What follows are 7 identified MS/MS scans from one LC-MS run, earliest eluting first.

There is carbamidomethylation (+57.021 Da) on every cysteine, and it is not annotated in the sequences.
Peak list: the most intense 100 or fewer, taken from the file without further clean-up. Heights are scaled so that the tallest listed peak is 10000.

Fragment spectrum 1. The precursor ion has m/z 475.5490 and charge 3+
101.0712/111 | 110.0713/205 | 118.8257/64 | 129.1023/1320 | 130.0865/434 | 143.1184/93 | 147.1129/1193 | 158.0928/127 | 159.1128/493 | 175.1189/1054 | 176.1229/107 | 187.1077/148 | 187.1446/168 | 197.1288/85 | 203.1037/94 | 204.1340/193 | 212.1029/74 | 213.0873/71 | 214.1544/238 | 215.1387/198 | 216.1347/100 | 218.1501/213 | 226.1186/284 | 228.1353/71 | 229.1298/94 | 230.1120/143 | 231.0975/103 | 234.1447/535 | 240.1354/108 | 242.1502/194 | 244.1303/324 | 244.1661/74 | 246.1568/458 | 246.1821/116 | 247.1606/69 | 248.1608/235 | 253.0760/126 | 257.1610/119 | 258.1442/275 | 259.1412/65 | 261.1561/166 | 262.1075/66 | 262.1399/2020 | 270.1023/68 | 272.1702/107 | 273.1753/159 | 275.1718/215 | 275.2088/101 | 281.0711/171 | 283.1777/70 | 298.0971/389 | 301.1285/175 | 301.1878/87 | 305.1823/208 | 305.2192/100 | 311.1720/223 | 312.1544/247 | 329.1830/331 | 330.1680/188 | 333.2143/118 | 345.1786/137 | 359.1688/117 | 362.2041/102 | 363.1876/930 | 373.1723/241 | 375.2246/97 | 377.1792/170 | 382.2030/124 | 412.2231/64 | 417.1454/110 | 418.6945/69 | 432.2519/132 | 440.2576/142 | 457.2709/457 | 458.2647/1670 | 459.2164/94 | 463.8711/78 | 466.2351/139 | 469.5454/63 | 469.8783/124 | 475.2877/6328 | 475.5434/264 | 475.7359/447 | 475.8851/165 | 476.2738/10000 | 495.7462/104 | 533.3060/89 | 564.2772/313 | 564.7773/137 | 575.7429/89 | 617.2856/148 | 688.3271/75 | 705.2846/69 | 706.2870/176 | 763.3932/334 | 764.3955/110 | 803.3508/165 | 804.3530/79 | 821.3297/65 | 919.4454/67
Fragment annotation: 147.11 y1 +K; 275.17 y2 +Q; 919.45 y7; 495.75 y8^2 +A; 564.28 y9^2 +H; 298.10 b2 +CH; 575.74 b9^2; 129.10 y1-H2O; 130.09 y1-NH3; 257.16 y2-H2O; 258.14 y2-NH3; 417.15 b3-H2O; 270.10 a2; 469.55 precursor-H2O^3; 469.88 precursor-NH3^3; 101.07 Imm-Q; 110.07 Imm-H; 564.78 y9^2 iso1
Top hit: CHHATEREEQK
How sure: high
Precursor mass error: -0.8 ppm; Backbone bonds with an ion: 5 of 10; Order not shown by the fragments: C1-H2, T5-E9

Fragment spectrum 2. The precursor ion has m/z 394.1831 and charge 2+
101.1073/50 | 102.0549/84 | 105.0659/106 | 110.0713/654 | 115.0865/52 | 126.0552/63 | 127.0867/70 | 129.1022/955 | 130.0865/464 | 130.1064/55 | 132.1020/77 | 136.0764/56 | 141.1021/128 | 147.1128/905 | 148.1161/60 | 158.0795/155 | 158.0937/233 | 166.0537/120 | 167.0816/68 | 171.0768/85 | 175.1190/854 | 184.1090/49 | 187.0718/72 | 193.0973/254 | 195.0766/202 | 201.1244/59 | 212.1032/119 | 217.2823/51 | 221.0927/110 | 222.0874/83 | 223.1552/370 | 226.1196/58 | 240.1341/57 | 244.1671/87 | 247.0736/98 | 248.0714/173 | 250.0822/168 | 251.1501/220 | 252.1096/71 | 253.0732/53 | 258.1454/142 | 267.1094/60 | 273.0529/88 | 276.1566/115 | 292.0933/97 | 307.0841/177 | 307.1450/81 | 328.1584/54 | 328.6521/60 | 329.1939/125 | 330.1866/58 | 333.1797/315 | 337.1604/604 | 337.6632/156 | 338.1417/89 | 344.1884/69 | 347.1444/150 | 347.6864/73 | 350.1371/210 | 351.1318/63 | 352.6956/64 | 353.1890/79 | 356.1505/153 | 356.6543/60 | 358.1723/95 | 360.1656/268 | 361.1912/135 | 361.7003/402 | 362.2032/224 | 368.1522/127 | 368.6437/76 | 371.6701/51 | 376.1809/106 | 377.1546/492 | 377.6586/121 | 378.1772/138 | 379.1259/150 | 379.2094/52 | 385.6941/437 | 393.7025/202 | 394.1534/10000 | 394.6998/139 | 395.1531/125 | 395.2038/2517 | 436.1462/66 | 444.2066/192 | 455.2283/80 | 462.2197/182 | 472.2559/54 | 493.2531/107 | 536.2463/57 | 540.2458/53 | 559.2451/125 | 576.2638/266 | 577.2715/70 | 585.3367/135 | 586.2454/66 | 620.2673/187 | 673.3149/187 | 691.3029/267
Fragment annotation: 147.11 y1 +K; 276.16 y2 +E; 333.18 y3 +G; 462.22 y4 +E; 576.26 y5 +N; 673.31 y6 +P; 337.16 y6^2; 212.10 b2 +NP; 129.10 y1-H2O; 130.09 y1-NH3; 258.15 y2-H2O; 444.21 y4-H2O; 328.16 y6-H2O^2; 328.65 y6-NH3^2; 195.08 b2-NH3; 184.11 a2; 101.11 Imm-K; 102.05 Imm-E; 130.11 y1-H2O iso1; 148.12 y1 iso1; 337.66 y6^2 iso1; 577.27 y5 iso1
Top hit: NPNEGEK
How sure: high
Precursor mass error: +1.1 ppm; Backbone bonds with an ion: 6 of 6; Order not shown by the fragments: none

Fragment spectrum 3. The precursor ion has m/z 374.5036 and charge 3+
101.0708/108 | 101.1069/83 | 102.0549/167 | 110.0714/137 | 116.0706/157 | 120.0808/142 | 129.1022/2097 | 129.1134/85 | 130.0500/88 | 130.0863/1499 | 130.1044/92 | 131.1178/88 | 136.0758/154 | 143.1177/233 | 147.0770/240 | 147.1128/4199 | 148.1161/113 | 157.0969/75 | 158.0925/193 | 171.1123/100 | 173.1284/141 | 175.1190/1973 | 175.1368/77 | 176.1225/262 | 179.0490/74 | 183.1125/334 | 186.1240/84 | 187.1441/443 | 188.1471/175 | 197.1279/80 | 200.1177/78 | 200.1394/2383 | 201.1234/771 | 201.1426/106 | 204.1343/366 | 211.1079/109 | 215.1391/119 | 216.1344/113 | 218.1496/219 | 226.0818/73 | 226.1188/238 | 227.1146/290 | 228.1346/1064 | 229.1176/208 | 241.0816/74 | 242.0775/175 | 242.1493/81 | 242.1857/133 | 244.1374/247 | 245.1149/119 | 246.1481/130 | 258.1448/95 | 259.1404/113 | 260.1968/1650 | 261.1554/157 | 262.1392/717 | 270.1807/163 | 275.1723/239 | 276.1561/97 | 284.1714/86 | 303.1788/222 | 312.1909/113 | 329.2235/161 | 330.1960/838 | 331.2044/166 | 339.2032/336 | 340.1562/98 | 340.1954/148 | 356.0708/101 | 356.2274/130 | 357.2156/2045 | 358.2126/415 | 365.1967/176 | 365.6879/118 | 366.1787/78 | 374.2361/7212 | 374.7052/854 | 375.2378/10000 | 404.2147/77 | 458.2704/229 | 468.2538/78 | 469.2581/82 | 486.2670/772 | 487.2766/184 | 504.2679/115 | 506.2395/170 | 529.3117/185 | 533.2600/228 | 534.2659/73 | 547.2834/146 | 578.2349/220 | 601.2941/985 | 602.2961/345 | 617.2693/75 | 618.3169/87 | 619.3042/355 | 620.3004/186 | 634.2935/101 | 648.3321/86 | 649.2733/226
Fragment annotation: 147.11 y1 +K; 218.15 y2 +A; 404.21 y4 +DA; 533.26 y5 +E; 216.13 b2 +KS; 129.10 y1-H2O; 130.09 y1-NH3; 200.14 y2-H2O; 201.12 y2-NH3; 101.11 a1; 102.05 Imm-E; 148.12 y1 iso1; 201.14 y2-H2O iso1; 534.27 y5 iso1
Top hit: KSEDEEDAAK
How sure: fairly high
Precursor mass error: +0.5 ppm; Backbone bonds with an ion: 5 of 9; Order not shown by the fragments: K1-S2, E3-E5, D7-A8

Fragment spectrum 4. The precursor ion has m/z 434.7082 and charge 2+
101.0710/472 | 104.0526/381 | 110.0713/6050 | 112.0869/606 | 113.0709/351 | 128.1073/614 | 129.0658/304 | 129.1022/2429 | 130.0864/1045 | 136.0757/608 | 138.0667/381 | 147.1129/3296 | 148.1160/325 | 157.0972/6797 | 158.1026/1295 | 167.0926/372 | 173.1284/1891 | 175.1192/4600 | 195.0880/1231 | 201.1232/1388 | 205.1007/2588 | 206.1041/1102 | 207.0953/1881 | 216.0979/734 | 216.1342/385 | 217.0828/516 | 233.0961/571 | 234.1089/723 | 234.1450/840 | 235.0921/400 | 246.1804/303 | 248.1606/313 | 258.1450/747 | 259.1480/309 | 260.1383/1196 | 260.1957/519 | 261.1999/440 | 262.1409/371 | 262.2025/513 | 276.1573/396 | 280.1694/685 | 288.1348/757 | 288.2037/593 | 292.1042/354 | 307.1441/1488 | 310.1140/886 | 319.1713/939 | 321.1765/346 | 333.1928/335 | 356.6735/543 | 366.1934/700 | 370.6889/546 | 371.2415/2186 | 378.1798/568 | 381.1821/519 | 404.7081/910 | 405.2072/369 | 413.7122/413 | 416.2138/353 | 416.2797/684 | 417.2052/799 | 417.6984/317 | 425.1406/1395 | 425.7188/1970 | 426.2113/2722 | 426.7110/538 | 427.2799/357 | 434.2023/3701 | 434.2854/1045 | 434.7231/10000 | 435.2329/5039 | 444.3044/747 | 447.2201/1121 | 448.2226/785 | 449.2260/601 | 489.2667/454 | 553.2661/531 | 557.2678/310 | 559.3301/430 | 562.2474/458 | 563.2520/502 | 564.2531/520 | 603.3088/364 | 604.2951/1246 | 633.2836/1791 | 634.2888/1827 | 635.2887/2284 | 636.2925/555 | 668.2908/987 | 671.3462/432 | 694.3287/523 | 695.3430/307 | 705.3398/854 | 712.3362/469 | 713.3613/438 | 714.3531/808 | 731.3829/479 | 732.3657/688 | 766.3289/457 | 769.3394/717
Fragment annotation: 147.11 y1 +K; 381.18 y3 +SM(ox); 553.27 y5 +TA; 668.29 y6 +D; 769.34 y7 +T; 201.12 b2 +VT; 129.10 y1-H2O; 130.09 y1-NH3; 489.27 y5-CH4SO; 604.30 y6-CH4SO; 705.34 y7-CH4SO; 173.13 a2; 104.05 Imm-M; 148.12 y1 iso1
Top hit: VTDTASM(ox)K
How sure: fairly high
Precursor mass error: +1.2 ppm; Backbone bonds with an ion: 5 of 7; Order not shown by the fragments: T4-A5, S6-M7

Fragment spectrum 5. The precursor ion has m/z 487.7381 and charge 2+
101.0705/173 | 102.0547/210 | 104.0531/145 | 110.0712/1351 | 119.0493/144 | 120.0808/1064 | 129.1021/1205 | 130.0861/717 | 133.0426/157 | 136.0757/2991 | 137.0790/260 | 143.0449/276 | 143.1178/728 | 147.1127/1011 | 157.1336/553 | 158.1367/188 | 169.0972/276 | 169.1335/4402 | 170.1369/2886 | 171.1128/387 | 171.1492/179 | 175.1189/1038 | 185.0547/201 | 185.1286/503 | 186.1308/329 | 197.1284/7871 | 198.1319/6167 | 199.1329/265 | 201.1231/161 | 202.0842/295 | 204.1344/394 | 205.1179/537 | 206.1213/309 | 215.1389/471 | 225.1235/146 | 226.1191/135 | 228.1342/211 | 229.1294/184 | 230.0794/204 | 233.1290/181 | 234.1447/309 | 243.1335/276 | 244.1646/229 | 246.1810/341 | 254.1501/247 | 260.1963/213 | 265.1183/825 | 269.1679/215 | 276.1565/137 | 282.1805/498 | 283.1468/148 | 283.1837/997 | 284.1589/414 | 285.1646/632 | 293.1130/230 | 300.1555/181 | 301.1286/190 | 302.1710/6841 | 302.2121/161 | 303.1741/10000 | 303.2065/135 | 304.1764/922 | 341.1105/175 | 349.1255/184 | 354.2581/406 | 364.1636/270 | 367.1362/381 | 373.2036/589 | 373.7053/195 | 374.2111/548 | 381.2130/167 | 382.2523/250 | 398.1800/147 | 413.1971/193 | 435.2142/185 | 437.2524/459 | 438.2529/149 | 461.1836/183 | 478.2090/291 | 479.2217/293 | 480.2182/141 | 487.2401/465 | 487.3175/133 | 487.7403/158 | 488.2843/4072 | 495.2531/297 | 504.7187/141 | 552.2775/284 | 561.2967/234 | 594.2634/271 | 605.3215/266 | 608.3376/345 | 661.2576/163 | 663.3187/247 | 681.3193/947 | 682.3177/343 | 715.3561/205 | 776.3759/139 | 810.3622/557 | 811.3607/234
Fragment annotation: 147.11 y1 +K; 234.14 y2 +S; 381.21 y3 +F; 495.25 y4 +N; 608.34 y5 +L; 373.20 y6^2 +H; 230.08 b2 +DN; 367.14 b3 +H; 480.22 b4 +L; 594.26 b5 +N; 129.10 y1-H2O; 130.09 y1-NH3; 349.13 b3-H2O; 202.08 a2; 479.22 precursor-NH3^2; 487.74 precursor^2; 110.07 Imm-H; 120.08 Imm-F; 373.71 y6^2 iso1
Top hit: DNHLNFSK
How sure: fairly high
Precursor mass error: -0.1 ppm; Backbone bonds with an ion: 6 of 7; Order not shown by the fragments: D1-N2

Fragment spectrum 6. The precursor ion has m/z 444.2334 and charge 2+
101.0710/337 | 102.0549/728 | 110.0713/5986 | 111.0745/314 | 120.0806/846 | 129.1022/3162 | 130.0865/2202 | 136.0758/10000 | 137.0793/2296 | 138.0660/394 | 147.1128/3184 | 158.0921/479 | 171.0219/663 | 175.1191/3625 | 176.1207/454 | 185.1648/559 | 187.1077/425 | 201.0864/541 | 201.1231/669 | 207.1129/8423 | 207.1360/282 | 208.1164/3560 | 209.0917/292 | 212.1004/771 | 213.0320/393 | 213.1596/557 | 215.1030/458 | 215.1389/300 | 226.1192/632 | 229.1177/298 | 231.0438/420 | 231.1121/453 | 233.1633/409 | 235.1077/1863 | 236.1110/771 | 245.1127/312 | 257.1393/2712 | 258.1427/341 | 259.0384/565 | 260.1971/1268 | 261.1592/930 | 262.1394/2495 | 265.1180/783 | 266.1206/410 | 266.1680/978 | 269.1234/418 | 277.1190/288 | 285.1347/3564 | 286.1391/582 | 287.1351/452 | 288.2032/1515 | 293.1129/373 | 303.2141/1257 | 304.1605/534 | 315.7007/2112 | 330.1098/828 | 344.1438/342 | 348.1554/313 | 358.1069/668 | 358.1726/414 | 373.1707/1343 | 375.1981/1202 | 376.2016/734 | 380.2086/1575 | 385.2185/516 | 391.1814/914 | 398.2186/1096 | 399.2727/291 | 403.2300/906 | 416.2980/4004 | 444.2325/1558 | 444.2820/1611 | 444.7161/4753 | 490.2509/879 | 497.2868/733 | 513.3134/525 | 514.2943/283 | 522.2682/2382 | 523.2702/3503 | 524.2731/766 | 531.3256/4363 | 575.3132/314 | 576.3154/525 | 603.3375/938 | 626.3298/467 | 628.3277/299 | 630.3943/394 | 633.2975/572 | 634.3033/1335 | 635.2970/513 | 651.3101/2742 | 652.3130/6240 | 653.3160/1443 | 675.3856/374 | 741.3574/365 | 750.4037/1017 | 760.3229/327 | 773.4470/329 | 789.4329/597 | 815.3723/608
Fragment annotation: 147.11 y1 +K; 262.14 y2 +D; 391.18 y3 +E; 490.25 y4 +V; 603.34 y5 +L; 750.40 y6 +F; 285.13 b2 +HF; 398.22 b3 +L; 497.29 b4 +V; 626.33 b5 +E; 741.36 b6 +D; 129.10 y1-H2O; 130.09 y1-NH3; 245.11 y2-NH3; 373.17 y3-H2O; 380.21 b3-H2O; 257.14 a2; 444.23 precursor^2; 344.14 internal VED; 102.05 Imm-E; 110.07 Imm-H; 120.08 Imm-F; 111.07 Imm-H iso1; 258.14 a2 iso1; 286.14 b2 iso1
Top hit: HFLVEDK
How sure: high
Precursor mass error: -2.9 ppm; Backbone bonds with an ion: 6 of 6; Order not shown by the fragments: none

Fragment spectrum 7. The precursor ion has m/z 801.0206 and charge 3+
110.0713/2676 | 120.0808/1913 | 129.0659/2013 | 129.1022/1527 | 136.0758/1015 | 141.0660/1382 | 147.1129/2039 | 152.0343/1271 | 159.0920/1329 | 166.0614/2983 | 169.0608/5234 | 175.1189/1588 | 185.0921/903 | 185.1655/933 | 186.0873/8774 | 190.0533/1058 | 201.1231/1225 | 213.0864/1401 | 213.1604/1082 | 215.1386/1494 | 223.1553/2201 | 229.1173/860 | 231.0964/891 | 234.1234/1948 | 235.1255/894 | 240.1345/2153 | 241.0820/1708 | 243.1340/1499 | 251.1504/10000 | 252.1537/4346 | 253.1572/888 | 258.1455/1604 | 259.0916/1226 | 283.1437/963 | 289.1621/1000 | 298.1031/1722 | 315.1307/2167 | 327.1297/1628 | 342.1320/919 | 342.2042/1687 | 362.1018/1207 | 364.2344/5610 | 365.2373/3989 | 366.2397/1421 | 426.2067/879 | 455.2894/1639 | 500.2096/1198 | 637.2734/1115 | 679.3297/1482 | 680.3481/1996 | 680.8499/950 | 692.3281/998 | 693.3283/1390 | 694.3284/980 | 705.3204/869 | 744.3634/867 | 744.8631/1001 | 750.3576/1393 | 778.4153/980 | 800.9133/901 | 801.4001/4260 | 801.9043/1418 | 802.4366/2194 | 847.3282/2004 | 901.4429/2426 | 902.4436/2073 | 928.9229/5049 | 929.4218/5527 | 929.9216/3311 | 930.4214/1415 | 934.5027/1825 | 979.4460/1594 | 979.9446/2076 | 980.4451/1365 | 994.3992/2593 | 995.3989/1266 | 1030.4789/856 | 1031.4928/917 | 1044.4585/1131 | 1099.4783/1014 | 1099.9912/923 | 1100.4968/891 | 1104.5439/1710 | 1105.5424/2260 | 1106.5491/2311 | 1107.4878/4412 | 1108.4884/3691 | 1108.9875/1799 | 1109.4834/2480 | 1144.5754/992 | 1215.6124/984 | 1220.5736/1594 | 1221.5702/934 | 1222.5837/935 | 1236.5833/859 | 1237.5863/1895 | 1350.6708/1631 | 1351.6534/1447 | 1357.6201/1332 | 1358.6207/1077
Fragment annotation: 175.12 y1 +R; 289.16 y2 +N; 847.33 y6; 994.40 y7 +F; 1107.49 y8 +L; 1220.57 y9 +I; 1357.62 y10 +H; 928.92 y14^2; 979.45 y15^2 +T; 186.09 b2 +GQ; 315.13 b3 +E; 1099.48 y17-H2O^2; 169.06 b2-NH3; 298.10 b3-NH3; 364.23 internal HIL; 637.27 internal PSWEH; 750.36 internal PSWEHI; 110.07 Imm-H; 120.08 Imm-F; 159.09 Imm-W; 929.42 y14^2 iso1; 929.92 y14^2 iso2; 930.42 y14^2 iso3; 979.94 y15^2 iso1; 980.45 y15^2 iso2; 995.40 y7 iso1; 1108.49 y8 iso1; 1109.48 y8 iso2; 1221.57 y9 iso1; 1222.58 y9 iso2; 1358.62 y10 iso1
Top hit: GQEETPSWEHILFTCCHNR
How sure: high
Precursor mass error: +1.0 ppm; Backbone bonds with an ion: 11 of 18; Order not shown by the fragments: G1-Q2, P6-E9, T14-H17

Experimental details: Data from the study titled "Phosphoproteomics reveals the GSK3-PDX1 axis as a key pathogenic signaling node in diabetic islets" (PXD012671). The study covers Homo sapiens and Mus musculus. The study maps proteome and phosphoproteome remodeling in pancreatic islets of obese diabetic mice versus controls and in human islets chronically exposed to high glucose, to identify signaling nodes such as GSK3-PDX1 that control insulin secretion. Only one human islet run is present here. Protease: trypsin. Fragment spectra were generated by HCD and measured on Q Exactive.